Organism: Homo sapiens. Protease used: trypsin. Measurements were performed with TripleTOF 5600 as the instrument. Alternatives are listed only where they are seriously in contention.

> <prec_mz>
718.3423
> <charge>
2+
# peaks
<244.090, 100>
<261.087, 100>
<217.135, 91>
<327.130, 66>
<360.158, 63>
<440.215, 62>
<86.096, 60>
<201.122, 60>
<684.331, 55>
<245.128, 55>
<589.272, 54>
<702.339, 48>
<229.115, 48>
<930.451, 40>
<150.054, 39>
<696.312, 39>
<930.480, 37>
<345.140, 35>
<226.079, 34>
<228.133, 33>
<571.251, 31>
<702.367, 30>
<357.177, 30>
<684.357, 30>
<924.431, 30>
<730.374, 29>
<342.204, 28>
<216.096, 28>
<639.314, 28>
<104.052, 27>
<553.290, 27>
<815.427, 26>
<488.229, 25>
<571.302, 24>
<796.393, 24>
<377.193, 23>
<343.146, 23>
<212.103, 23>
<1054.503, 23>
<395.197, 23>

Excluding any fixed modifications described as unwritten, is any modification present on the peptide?
The answer is no.

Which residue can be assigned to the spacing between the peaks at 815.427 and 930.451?
The step is 115.024; aspartate (D) has residue mass 115.027 and matches it.

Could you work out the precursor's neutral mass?
With 1.00728 as the proton mass, (m/z − 1.00728) × 2 = 1434.670 Da.

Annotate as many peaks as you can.
ion	m/z
y1 +M	150.054
b2 +ML	245.128
b3 +D	360.158
b5 +QT	589.272
b6 +L	702.339
b7 +L	815.427
b8 +D	930.451
y2-H2O	261.087
b5-H2O	571.251
b6-H2O	684.331
a2	217.135
int DQT-H2O	327.130
int DQT	345.140
imm L/I	86.096
imm M	104.052

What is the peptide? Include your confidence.
MLDQTLLDLNEM
Probability correct: 99%
Competing matches: none

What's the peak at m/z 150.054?
m/z 150.054 corresponds to y1, i.e. the last residue (M), charge 1+.